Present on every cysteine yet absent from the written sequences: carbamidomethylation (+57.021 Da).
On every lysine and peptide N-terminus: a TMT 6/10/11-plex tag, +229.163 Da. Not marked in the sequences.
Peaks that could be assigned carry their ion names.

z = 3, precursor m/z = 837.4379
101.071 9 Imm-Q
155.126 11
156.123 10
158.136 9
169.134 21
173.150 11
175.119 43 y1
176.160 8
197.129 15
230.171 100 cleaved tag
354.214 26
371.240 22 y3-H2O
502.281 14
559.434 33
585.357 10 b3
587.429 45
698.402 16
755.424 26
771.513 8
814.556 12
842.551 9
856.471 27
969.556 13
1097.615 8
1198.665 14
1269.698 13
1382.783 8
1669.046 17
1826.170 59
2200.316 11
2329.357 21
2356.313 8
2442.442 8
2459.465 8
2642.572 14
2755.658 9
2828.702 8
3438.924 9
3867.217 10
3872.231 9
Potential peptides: {"NQILSQQLQQMEAEHNTLR": "60%"}
Neutral mass: 2509.292 Da

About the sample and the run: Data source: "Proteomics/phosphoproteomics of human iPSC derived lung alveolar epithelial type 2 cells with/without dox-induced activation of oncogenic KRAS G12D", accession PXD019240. The analysed material came from Homo sapiens. Conditions of this sample: strain: iPSC line with NKX2-1 GFP and SFTPC tdTomato reporters; material: iPSC-derived alveolar epithelial type 2 cells; genotype: doxycycline-inducible KRAS G12D in AAVS1; extract: whole proteome; tmt mix: doxycycline vs vehicle. Cleaved with trypsin. Spectra from Q Exactive HF-X. Processing: isotope clusters collapsed and converted to charge 1; other peaks left as measured.